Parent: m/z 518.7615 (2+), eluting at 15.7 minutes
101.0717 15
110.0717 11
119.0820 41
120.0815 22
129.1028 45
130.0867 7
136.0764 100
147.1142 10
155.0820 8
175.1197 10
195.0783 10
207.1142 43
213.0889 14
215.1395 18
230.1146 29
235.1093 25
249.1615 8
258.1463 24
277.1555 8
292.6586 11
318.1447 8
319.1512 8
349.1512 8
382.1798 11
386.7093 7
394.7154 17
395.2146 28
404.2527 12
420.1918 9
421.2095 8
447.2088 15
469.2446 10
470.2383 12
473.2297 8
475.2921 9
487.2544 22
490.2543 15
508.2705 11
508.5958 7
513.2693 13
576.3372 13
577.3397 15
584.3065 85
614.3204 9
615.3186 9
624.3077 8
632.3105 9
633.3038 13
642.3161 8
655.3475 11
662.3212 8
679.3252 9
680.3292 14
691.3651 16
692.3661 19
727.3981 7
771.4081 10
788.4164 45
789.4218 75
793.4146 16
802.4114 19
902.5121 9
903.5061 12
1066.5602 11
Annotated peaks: 136.0764 (Y immonium), 584.3065 (y5), 129.1028 (y1-H2O), 207.1142 (a2), 235.1093 (b2), 258.1463 (y2-NH3), 487.2544 (y4), 120.0815 (F immonium), 802.4114 (y7), 101.0717 (Q immonium), 382.1798 (b3), 655.3475 (y6), 292.6586 (y5²⁺), 469.2446 (y4-H2O), 147.1142 (y1), 130.0867 (y1-NH3)
First choice: AYFAPPDQK, probability 99%
Intensity explained: 40%
Cleavages seen: 5 of 8
Organism: Acididesulfobacillus acetoxydans
Stretches of unproven order: A1-Y2, P6-Q8
Further peaks fit a co-eluting peptide: TQSGIYLPDTAKEK, charge 3, m/z 517.61; its peaks: 230.1146 (b2), 404.2527 (y3), 475.2921 (y4), 576.3372 (y5), 691.3651 (y6), 788.4164 (y7)

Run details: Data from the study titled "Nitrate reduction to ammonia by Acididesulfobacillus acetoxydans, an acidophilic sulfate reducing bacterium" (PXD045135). Biological source: Acididesulfobacillus acetoxydans. Sample conditions: strain: DSM 29876; material: cells; medium: anoxic basal medium with glycerol and yeast extract; time: mid-exponential phase; treatment: sulfate as electron acceptor (20 mM sulfate). Digestion enzyme: trypsin. The spectra come from Orbitrap Exploris 480, and fragmentation was by HCD.